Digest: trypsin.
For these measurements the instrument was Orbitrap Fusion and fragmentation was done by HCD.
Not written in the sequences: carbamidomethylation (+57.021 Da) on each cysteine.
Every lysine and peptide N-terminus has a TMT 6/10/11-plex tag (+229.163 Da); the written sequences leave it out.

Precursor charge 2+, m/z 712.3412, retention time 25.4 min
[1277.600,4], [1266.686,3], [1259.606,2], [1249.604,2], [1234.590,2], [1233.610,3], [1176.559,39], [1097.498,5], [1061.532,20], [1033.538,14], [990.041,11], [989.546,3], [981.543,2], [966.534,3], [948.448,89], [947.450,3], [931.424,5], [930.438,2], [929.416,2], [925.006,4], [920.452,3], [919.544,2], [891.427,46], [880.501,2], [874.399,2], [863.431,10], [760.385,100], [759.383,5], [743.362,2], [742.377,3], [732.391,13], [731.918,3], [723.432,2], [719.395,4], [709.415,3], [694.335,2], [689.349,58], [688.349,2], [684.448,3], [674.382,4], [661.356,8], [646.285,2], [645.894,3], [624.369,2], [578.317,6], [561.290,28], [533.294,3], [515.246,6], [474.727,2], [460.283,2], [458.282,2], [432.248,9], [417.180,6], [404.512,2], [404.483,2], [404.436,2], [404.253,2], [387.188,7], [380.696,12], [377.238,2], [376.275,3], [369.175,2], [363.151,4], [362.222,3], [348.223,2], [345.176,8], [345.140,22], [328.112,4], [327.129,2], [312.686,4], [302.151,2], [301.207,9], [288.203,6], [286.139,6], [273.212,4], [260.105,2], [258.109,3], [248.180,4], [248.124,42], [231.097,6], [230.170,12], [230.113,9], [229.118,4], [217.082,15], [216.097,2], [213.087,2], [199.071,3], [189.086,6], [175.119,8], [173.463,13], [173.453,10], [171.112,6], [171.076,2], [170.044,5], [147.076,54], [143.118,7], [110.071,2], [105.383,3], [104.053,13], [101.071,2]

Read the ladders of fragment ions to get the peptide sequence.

For the precursor at m/z 712.3412 in charge state 2+, the neutral mass is 1422.668 Da.

Here is the y series, read from the C-terminus and starting from water plus a proton (19.018):
y1 147.076: +128.058 = Q
y2 248.124: +101.048 = T
y3 363.151: +115.027 = D
Difference between MH+ and the last y ion: 1060.52 = an unread stretch

b ions, from the N-terminus, starting at a proton (1.007):
b1 301.207: +300.200 = A with the terminal +229.16
b2 432.248: +131.041 = M
b3 561.290: +129.042 = E
b4 689.349: +128.059 = Q
b5 760.385: +71.036 = A
b6 891.427: +131.042 = M
b7 948.448: +57.021 = G
b8 1061.532: +113.084 = L/I
b9 1176.559: +115.027 = D
b10 1277.600: +101.041 = T
Delta mass, final b ion to full peptide (MH+ minus water): 128.06 = Q

It matches AMEQAMGLDTQ, which is 1422.669 Da by calculation. The masses do not tell L from I, so that choice is not read from the ladders.

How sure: confident
Labelled peaks:
mz,ion
147.076,y1
248.124,y2
363.151,y3
301.207,b1
432.248,b2
561.290,b3
689.349,b4
760.385,b5
891.427,b6
948.448,b7
1061.532,b8
1176.559,b9
1277.600,b10
230.113,y2-H2O
231.097,y2-NH3
345.140,y3-H2O
515.246,y5-H2O
646.285,y6-H2O
742.377,b5-H2O
743.362,b5-NH3
874.399,b6-NH3
930.438,b7-H2O
931.424,b7-NH3
1259.606,b10-H2O
273.212,a1
404.253,a2
533.294,a3
661.356,a4
732.391,a5
863.431,a6
920.452,a7
1033.538,a8
1249.604,a10
143.118,internal-GL-CO
171.112,internal-GL
189.086,internal-DT-CO
199.071,internal-DT-H2O
217.082,internal-DT
229.118,internal-LD
258.109,internal-EQ
260.105,internal-AMG
286.139,internal-GLD
302.151,internal-MGL
387.188,internal-GLDT
417.180,internal-MGLD
101.071,imm. Q
104.053,imm. M
230.170,intact tag